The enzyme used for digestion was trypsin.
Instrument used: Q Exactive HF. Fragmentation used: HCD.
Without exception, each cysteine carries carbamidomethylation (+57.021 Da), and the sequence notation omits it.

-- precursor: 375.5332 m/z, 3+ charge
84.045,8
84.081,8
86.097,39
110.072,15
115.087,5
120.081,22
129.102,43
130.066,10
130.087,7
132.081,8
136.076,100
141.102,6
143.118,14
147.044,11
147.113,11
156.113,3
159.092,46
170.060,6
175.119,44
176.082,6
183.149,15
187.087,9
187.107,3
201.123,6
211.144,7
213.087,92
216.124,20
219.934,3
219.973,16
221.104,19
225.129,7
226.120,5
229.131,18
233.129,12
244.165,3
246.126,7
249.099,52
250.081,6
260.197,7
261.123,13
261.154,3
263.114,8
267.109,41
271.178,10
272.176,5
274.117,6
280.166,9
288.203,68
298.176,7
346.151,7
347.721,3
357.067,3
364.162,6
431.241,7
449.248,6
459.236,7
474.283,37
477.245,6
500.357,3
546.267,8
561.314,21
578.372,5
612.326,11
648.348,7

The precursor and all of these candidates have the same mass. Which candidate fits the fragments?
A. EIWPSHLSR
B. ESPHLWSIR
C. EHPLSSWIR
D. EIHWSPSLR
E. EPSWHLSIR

C; EHPLSSWIR. b and y ions matched to peaks: 1 for A, 3 for B, 8 for C, 3 for D and 2 for E.

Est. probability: 99%
Fragment assignments:
* 84.045 = E-H2O immonium
* 86.097 = L/I immonium
* 110.072 = H immonium
* 159.092 = W immonium
* 175.119 = y1
* 183.149 = internal PL-CO
* 201.123 = internal LS
* 211.144 = internal PL
* 229.131 = y3-NH3++
* 246.126 = internal SW-CO
* 249.099 = b2-H2O
* 267.109 = b2
* 271.178 = y2-NH3
* 274.117 = internal SW
* 280.166 = internal PLS-H2O
* 288.203 = y2
* 298.176 = internal PLS
* 346.151 = b3-H2O
* 364.162 = b3
* 449.248 = a4
* 459.236 = b4-H2O
* 474.283 = y3
* 477.245 = b4
* 546.267 = b5-H2O
* 561.314 = y4
* 648.348 = y5